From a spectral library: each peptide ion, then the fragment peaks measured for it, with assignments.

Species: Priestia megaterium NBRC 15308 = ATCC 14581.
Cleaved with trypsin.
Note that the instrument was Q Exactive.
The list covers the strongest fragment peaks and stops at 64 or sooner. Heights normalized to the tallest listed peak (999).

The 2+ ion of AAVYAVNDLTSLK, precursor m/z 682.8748
95.711	37	?
101.072	41	?
115.087	308	a2
119.049	67	?
120.081	91	?
129.103	253	y1-H2O
130.086	224	y1-NH3
136.076	999	Imm-Y
136.086	58	?
138.128	38	?
143.081	618	b2
143.118	98	internal AV-CO
147.113	279	y1
162.038	40	?
169.098	51	?
169.133	76	?
171.112	76	internal AV
173.128	122	internal SL-CO
185.166	76	?
193.097	129	?
197.129	593	?
200.104	39	?
201.124	81	internal SL
207.112	275	internal YA-CO
214.118	98	internal VN
218.149	127	?
221.090	40	?
235.108	207	internal YA
235.143	381	internal VY-CO
242.150	515	b3
261.123	117	?
263.139	167	internal VY
268.165	53	?
285.191	54	?
289.154	78	?
300.716	42	?
306.143	276	?
313.185	78	?
332.160	76	?
334.176	144	internal AVY
343.161	125	internal NDL
347.229	150	y3
360.192	140	?
377.181	138	?
431.228	93	?
437.706	43	?
448.275	161	y4
476.244	52	b5
561.359	160	y5
676.390	77	y6
790.438	281	y7
889.494	166	y8
960.533	210	y9
1002.774	51	?
1123.598	106	y10
1176.887	48	?
Reliability: high

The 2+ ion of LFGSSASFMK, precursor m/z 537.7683
84.045	35	?
84.081	82	Imm-K-NH3
86.097	992	Imm-L/I
88.040	16	?
101.071	12	?
103.054	15	?
104.053	22	Imm-M
110.071	11	?
120.081	995	Imm-F
129.102	90	y1-H2O
130.065	15	?
130.086	42	y1-NH3
136.076	18	?
141.102	12	?
143.118	32	?
147.113	40	y1
149.045	126	?
150.045	27	?
151.042	18	?
167.055	60	?
168.055	14	?
171.112	15	?
175.119	22	?
185.165	44	?
186.124	19	?
205.097	16	internal FG
215.139	45	?
221.066	14	?
221.085	16	?
222.085	14	?
223.063	30	?
232.139	11	?
233.165	478	a2
239.095	34	?
243.134	12	?
261.159	47	b2
278.152	16	y2
281.049	262	?
299.059	999	?
318.181	11	b3
328.960	11	?
344.976	44	?
345.973	101	?
359.029	16	?
360.027	54	?
415.039	10	?
416.035	97	?
442.278	80	?
670.318	14	y6
814.368	36	y8
Reliability: high